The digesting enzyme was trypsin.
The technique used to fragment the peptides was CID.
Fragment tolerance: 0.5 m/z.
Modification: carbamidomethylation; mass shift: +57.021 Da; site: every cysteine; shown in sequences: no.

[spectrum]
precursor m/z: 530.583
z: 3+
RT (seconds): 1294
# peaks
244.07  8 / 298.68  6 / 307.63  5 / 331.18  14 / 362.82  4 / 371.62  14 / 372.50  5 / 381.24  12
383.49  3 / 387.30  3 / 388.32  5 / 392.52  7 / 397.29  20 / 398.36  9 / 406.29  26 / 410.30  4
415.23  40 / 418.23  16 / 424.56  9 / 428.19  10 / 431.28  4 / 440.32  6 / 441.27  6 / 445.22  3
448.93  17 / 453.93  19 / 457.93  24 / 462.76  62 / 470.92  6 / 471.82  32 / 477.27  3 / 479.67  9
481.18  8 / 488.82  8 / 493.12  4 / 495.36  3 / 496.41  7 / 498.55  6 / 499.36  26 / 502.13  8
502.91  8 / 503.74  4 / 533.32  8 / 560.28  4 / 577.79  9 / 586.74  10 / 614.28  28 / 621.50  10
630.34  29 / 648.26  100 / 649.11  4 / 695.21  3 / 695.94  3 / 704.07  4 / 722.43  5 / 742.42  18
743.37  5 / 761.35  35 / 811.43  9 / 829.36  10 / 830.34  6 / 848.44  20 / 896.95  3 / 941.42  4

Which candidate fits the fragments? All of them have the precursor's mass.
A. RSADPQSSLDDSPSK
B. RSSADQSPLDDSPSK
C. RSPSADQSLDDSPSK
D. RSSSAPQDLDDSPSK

C = RSPSADQSLDDSPSK. b and y ions matched to peaks: 17 for A, 13 for B, 22 for C and 15 for D.

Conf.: 0.99
What each peak is:
648.26 y6
462.76 b9-H2O 2+
415.23 b8 2+
761.35 y7
471.82 b9 2+
630.34 b12 2+ or y6-H2O
614.28 b6
406.29 b8-H2O 2+
499.36 b5
848.44 y8
742.42 b7
418.23 y4
331.18 y3
371.62 b7 2+
381.24 y7 2+
586.74 b11 2+
621.50 b12-H2O 2+
428.19 b4
829.36 b8
577.79 b11-H2O 2+
424.56 y8 2+
479.67 y9-H2O 2+
488.82 y9 2+
244.07 b2
481.18 b5-H2O
533.32 y5
307.63 b6 2+
722.43 b14 2+
649.11 y6 M+1
410.30 b4-H2O